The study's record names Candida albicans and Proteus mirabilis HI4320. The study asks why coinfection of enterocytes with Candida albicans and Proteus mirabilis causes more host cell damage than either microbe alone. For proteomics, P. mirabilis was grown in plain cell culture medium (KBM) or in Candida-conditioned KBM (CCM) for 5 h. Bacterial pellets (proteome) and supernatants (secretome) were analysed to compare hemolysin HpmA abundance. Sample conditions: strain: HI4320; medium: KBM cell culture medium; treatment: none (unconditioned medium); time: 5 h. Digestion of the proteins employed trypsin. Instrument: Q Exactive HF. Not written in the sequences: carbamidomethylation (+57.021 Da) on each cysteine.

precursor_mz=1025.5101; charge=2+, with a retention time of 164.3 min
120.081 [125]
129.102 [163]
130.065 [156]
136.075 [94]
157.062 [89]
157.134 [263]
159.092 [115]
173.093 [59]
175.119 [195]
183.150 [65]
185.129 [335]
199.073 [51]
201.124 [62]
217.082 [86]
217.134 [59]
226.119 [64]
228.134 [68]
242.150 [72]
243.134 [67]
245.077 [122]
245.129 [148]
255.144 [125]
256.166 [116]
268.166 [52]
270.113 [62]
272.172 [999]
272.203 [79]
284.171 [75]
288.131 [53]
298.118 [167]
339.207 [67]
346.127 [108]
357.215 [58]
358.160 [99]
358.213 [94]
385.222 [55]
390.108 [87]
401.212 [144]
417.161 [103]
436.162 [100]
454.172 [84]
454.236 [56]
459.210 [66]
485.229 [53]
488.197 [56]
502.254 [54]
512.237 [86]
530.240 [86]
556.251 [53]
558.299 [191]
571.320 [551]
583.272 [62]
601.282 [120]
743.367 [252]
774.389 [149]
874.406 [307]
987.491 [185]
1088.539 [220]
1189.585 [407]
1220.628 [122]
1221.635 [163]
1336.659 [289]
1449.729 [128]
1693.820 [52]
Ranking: {"AIATDELFTTLMGDAVEPR": "confident, 99%"}
Chemical formula: C89H144N22O31S
Theoretical neutral mass: 2049.0089 Da
Matched intensity: 67%
Cleavages seen: 14 of 18
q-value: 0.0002
From protein: DNA gyrase subunit B (gyrB, B4F0U8)
Observed mass: 2049.006 Da
Termini: one end was not made by the enzyme
Stretches of unproven order: A1-I2, D5-E6, G13-D14, A15-V16
Identified fragments:
- 272.172: y2
- 571.320: y5
- 1189.585: y11
- 185.129: b2
- 874.406: y8
- 1336.659: y12
- 157.134: a2
- 743.367: y7
- 1088.539: y10
- 175.119: y1
- 987.491: y9
- 245.129: LM internal
- 401.212: y3
- 1449.729: y13
- 255.144: y2-NH3
- 120.081: immonium F
- 245.077: DE internal
- 601.282: b6
- 256.166: b3
- 346.127: TDE internal
- 417.161: ATDE internal
- 358.160: DEL internal
- 217.082: TD internal
- 243.134: EL internal
- 339.207: b4-H2O
- 459.210: TDEL internal
- 583.272: b6-H2O
- 173.093: AT internal
- 357.215: b4
- 454.236: b5-H2O
- 1693.820: y15
- 199.073: TD-H2O internal